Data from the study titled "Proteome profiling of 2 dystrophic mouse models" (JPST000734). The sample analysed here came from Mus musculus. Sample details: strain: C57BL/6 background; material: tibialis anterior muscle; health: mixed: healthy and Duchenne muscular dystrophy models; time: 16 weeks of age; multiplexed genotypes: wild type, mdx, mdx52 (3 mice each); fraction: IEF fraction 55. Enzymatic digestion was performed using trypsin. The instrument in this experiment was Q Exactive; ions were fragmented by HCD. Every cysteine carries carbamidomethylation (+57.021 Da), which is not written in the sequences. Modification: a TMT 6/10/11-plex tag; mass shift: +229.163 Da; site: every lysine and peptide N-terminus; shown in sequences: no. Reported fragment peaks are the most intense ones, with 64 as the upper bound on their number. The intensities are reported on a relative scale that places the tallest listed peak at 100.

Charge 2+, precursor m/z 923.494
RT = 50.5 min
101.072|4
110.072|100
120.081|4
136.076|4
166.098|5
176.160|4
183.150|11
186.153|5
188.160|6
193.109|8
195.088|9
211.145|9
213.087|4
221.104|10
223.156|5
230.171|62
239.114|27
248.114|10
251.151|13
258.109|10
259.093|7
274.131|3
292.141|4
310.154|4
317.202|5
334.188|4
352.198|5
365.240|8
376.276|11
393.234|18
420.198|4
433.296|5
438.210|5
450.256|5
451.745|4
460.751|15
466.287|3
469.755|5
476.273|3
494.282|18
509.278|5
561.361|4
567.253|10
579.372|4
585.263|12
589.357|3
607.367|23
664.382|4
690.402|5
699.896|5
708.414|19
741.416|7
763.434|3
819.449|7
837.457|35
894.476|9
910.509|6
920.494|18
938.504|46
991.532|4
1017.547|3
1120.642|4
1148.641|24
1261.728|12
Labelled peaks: 585.263 is y5, 393.234 is b1 +Y, 494.282 is b2 +T, 607.367 is b3 +L, 708.414 is b4 +T, 837.457 is b5 +E, 938.504 is b6 +T, 1148.641 is b8 +PL, 1261.728 is b9 +L, 699.896 is b10++ +H, 258.109 is y2-H2O, 259.093 is y2-NH3, 567.253 is y5-H2O, 476.273 is b2-H2O, 589.357 is b3-H2O, 690.402 is b4-H2O, 819.449 is b5-H2O, 920.494 is b6-H2O, 1017.547 is b7-H2O, 741.416 is b11-H2O++, 365.240 is a1, 466.287 is a2, 579.372 is a3, 910.509 is a6, 1120.642 is a8, 183.150 is PL-CO internal, 211.145 is PL internal, 221.104 is HT-H2O internal, 223.156 is LH-CO internal, 239.114 is HT internal, 251.151 is LH internal, 292.141 is HTA-H2O internal, 310.154 is HTA internal, 334.188 is LHT-H2O internal, 352.198 is LHT internal, 438.210 is HTAQ internal, 101.072 is immonium Q, 110.072 is immonium H, 136.076 is immonium Y, 230.171 is whole tag
Putative peptide: YTLTETPLLHTAQE (prob. 99%)
Molecular formula: C80[13C]4H133N18[15N]O27 | Intensity explained: 81% | Backbone bonds with an ion: 9 of 13 | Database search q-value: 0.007 | Protein match: Nebulin (Neb, A0A571BF58) | Location: 4915-4928 | Precursor neutral mass: 1844.973 Da | Order not shown by the fragments: P7-L8, T11-E14